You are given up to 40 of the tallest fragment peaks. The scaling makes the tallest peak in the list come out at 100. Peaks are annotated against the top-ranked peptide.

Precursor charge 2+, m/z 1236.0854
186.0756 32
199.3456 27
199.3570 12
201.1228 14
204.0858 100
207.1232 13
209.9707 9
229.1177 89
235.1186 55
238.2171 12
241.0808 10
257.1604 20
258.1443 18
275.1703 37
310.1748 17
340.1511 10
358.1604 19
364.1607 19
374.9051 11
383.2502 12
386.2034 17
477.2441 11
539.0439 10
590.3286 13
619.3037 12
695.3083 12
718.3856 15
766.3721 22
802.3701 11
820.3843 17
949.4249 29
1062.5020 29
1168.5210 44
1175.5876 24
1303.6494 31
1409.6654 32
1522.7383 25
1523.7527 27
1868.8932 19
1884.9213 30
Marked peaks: 229.12 b2, 235.12 internal PH, 1168.52 y10, 275.17 y2, 1409.67 y12, 1303.65 b11, 1062.50 b9, 949.42 b8, 1523.75 y13 isotope, 1522.74 y13, 1175.59 b10, 766.37 y6, 257.16 y2-H2O, 364.16 internal EPH, 358.16 internal VEE, 258.14 y2-NH3, 386.20 y3-H2O, 820.38 b7, 310.17 b3-H2O, 718.39 internal PHELLQ, 201.12 a2, 590.33 internal PHELL, 207.12 internal PH-CO, 619.30 y5, 802.37 b7-H2O, 477.24 internal PHEL, 340.15 internal VEE-H2O
Match: EVVEEPHELLQSSNNFNTEQK
Confidence: 0.90
Modifications: none | Chemical formula: C105H163N29O40 | Mass error: -2.0 ppm | Share of listed intensity explained: 69% | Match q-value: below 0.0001

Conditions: The analysed material came from Schistosoma mansoni. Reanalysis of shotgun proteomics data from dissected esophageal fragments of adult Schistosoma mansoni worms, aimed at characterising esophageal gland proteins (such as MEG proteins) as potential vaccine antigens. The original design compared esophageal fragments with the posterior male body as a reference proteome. Conditions of this sample: material: esophageal fragment of adult worm; time: adult, 45 days after mouse infection. The enzyme used for digestion was trypsin. Instrument of acquisition: Q Exactive HF.